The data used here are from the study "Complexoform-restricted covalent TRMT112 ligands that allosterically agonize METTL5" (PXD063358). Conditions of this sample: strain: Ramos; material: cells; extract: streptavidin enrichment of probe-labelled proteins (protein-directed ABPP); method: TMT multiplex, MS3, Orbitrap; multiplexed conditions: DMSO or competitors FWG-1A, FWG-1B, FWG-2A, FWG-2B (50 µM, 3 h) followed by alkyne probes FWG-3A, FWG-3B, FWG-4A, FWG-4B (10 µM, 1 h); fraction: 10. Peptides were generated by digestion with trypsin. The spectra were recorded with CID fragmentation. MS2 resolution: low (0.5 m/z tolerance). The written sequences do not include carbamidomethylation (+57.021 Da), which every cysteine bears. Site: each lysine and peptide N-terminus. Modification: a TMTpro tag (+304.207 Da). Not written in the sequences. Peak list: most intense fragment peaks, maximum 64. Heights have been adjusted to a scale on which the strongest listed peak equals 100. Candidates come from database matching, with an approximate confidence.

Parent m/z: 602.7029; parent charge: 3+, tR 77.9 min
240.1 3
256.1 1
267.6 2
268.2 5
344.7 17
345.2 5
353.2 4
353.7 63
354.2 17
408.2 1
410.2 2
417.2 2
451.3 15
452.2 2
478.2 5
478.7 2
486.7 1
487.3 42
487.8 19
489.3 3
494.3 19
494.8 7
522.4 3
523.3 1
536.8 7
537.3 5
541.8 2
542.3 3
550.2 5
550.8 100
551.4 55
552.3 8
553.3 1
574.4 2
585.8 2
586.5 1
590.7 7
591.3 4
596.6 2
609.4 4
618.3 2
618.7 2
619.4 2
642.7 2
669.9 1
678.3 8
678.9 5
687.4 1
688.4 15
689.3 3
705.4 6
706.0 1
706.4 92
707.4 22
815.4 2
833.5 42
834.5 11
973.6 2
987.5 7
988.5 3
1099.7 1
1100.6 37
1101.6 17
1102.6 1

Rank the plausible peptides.
LSLSQPGLPGTK (almost certain)

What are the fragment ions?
[(353.7, "y(4)++"), (451.3, "y(1)"), (452.2, "y(1) iso1"), (487.3, "y(7)++"), (494.3, "b(7)++"), (541.8, "b(8)-H2O++"), (550.8, "b(8)++"), (552.3, "y(2)"), (553.3, "y(2) iso1"), (591.3, "y(3)-H2O"), (609.4, "y(3)"), (678.3, "b(11)++"), (688.4, "y(4)-H2O"), (705.4, "b(4)"), (706.4, "y(4)"), (707.4, "y(4) iso1"), (815.4, "b(5)-H2O"), (833.5, "b(5)"), (834.5, "b(5) iso1"), (973.6, "y(7)"), (987.5, "b(7)"), (988.5, "b(7) iso1"), (1100.6, "b(8)")]